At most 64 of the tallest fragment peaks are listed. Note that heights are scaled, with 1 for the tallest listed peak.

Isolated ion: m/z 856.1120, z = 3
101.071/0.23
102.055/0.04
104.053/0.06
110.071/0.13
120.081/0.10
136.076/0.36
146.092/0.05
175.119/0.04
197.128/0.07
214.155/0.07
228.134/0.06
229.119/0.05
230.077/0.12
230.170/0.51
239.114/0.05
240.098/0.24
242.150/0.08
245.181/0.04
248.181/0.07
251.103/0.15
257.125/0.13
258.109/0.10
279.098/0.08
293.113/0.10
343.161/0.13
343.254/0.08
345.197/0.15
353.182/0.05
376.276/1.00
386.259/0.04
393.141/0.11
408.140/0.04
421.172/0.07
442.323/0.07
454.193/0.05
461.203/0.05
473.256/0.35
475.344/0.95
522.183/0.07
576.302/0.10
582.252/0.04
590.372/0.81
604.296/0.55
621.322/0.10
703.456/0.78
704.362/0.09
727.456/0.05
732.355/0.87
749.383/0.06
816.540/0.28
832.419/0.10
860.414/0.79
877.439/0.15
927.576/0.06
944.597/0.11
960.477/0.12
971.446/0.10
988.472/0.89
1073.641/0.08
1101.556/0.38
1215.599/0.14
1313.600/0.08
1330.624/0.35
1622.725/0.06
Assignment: (tmt)-DQMQQQLNDYEQLLDVK(tmt)
Estimated probability: 0.99
Calculated mass: 2565.3150 Da | Observed mass: 2565.314 Da
Fragment ions: immonium Q 101.071, immonium E 102.055, immonium M 104.053, immonium Y 136.076, int. QL-CO 214.155, int. LN 228.134, int. LD 229.119, int. ND 230.077, intact tag 230.170, int. EQ-H2O 240.098, int. QL 242.150, int. DY-CO 251.103, int. QQ 257.125, int. EQ 258.109, int. DY 279.098, int. YE 293.113, int. LND 343.161, b1 345.197, y1 376.276, int. NDY 393.141, int. DYE 408.140, int. YEQ 421.172, b2 473.256, y2 475.344, int. NDYE 522.183, a3 576.302, y3 590.372, b3 604.296, y4 703.456, a4 704.362, b4 732.355, y5 816.540, a5 832.419, b5 860.414, y6-NH3 927.576, y6 944.597, a6 960.477, b6-NH3 971.446, b6 988.472, y7 1073.641, b7 1101.556, b8 1215.599, b9-NH3 1313.600, b9 1330.624, b11 1622.725

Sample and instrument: The sample was sourced from Homo sapiens. Experimental condition: material: esophageal biopsy; multiplexed: Barrett's esophagus, paired adjacent normal and non-Barrett's control biopsies. The protein sample was treated with trypsin for digestion. The measurements were made on Q Exactive HF-X. Note that fragments of known charge are reported as if singly charged.